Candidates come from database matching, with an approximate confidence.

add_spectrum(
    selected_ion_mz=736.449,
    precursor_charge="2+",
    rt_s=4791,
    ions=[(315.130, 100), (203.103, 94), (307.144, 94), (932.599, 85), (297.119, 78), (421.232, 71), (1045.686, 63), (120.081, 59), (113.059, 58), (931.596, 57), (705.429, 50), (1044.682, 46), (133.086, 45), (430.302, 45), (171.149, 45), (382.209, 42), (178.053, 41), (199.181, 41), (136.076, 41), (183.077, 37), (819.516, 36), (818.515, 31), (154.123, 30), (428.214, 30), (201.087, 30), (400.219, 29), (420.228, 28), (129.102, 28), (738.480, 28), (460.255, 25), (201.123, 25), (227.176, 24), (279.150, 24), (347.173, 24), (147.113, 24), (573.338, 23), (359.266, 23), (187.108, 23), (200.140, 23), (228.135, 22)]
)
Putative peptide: EANILLIFQALVK - 99%
Calculated monoisotopic mass: 1470.8810 Da | Bond coverage: 9 of 12 | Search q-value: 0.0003 | Precursor neutral mass: 1470.883 Da | Order not shown by the fragments: E1-A2, F8-Q9, L11-V12
Peak labels: 120.081 [F immonium], 129.102 [y1-H2O], 147.113 [y1], 183.077 [b2-H2O], 201.087 [b2], 297.119 [b3-H2O], 315.130 [b3], 347.173 [int(FQA)], 359.266 [y3], 400.219 [a4], 428.214 [b4], 430.302 [y4], 460.255 [int(IFQA)], 705.429 [y6], 818.515 [y7], 931.596 [y8], 1044.682 [y9]

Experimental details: Cleaved with trypsin. Instrument used: Orbitrap Exploris 480. Fragmentation used: HCD.